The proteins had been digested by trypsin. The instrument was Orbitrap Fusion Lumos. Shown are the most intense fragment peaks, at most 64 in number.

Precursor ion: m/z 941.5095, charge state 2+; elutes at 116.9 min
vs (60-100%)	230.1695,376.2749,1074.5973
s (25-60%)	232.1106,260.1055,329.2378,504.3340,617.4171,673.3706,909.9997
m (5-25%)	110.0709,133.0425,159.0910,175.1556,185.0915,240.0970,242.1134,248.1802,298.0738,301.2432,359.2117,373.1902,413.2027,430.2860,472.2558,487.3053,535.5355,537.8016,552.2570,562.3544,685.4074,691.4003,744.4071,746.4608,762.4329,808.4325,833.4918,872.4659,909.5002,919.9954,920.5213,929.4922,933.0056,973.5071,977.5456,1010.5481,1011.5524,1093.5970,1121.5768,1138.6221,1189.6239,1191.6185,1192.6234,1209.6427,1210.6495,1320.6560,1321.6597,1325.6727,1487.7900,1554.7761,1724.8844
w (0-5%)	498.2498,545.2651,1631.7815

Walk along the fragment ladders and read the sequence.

The precursor m/z of 941.5095 at charge 2+ translates to a neutral mass of 1881.004 Da.

y series, C-terminal end first, starting from the mass of water plus a proton (19.018):
y1 376.2749: +357.2571 = K(+229.16)
y2 562.3544: +186.0795 = W
y3 691.4003: +129.0459 = E
y4 762.4329: +71.0326 = A
y5 909.5002: +147.0673 = F
y6 1010.5481: +101.0479 = T
y8 1209.6427: +199.0946 = perhaps A + Q (order unknown)
End of the y ladder to MH+: 672.37 = a stretch of undetermined residues

With a proton (1.007) as the starting point, the b ladder from the N-terminus reads:
b1 329.2378: +328.2305 = V with the terminal +229.16
b2 430.2860: +101.0482 = T
b4 673.3706: +243.0846 = perhaps D + Q, or E + N, or G + W (order unknown)
b5 744.4071: +71.0365 = A
b6 872.4659: +128.0588 = Q
b7 973.5071: +101.0412 = T
b9 1191.6185: +218.1114 = perhaps A + F (order unknown)
b10 1320.6560: +129.0375 = E
The whole peptide (MH+ - H2O) lies 543.35 above the last b ion, matching perhaps K(+229.16) + W (order unknown)

The steps fix [+229.1629]-VT[243.0846]AQTFAEWK[+229.1629], where a mass stands for residues that they leave open.

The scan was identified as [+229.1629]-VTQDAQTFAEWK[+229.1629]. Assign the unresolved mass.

QD accounts for the 243.0846 gap (calc. 243.086).
Calculated mass 1881.004 Da; observed 1881.004 Da.

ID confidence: 0.99
Identified fragments:
| m/z | ion |
|---|---|
| 230.17 | whole tag |
| 376.27 | y1 |
| 673.37 | b4 |
| 329.24 | b1 |
| 562.35 | y2 |
| 301.24 | a1 |
| 872.47 | b6 |
| 762.43 | y4 |
| 744.41 | b5 |
| 430.29 | b2 |
| 973.51 | b7 |
| 691.40 | y3 |
| 1121.58 | y7-NH3 |
| 1320.66 | b10 |
| 1192.62 | y8-NH3 |
| 1209.64 | y8 |
| 1010.55 | y6 |
| 909.50 | y5 |
| 159.09 | Imm-W |
| 1191.62 | b9 |